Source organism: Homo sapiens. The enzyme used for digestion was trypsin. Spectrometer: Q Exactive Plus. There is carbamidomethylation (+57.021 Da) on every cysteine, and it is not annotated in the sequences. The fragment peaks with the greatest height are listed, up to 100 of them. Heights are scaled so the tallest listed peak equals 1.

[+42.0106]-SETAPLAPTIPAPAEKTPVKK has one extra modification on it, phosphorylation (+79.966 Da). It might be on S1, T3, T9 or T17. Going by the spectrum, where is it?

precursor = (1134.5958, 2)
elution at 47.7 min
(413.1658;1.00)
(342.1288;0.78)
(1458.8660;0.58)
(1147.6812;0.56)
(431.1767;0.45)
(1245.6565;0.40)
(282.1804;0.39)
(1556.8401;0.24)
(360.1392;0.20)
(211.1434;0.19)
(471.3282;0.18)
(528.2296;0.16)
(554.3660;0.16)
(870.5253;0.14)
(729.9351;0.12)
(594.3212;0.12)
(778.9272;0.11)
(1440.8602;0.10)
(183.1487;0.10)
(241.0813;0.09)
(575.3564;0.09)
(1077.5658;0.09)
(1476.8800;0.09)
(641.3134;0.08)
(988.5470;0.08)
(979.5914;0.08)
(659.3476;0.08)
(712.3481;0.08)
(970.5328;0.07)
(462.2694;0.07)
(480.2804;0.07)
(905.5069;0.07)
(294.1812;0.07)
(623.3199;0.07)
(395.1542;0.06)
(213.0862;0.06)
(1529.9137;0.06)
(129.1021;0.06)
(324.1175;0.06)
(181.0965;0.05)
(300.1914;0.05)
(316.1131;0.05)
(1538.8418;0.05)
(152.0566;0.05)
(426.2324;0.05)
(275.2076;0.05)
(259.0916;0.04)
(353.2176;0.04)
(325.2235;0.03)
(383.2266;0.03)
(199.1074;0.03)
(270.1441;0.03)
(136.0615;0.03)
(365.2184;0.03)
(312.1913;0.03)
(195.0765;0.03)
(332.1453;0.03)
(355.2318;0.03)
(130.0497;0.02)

y9 at 1077.5658 and y11 at 1245.6565 can be explained by T17 but not by T9. For b4 at 431.1767, y11 at 1245.6565 and y14 at 1556.8401, T17 gives a match and placement on T3 gives none. On the basis of b4 at 431.1767, y11 at 1245.6565 and y14 at 1556.8401, the site that fits is T17, not S1. Localized to T17: [+42.0106]-SETAPLAPTIPAPAEKT[+79.9663]PVKK.

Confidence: 99%
Assignments: b4-H2O at 413.17, b3-H2O at 342.13, y14-H3PO4 at 1458.87, y11-H3PO4 at 1147.68, b4 at 431.18, y11 at 1245.66, internal APL at 282.18, y14 at 1556.84, b3 at 360.14, internal PL at 211.14, y4 at 471.33, b5 at 528.23, y5-H3PO4 at 554.37, y17-H3PO4^2+ at 870.53, y14-H3PO4^2+ at 729.94, internal PAPAEK at 594.32, y14^2+ at 778.93, internal PL-CO at 183.15, b2-H2O at 241.08, y9 at 1077.57, b6 at 641.31, y9-H3PO4 at 979.59, b7 at 712.35, internal PLAPT at 480.28, internal PTI-H2O at 294.18, y15-H3PO4 at 1529.91, y1-H2O at 129.10, internal PT-H2O at 181.10, y14-H2O at 1538.84, internal PAEK at 426.23, y2 at 275.21, b2 at 259.09, internal APLA at 353.22, internal PVK at 325.22, internal TAPL at 383.23, internal PT at 199.11, internal TAP at 270.14, internal PTI at 312.19, a3 at 332.15, b1 at 130.05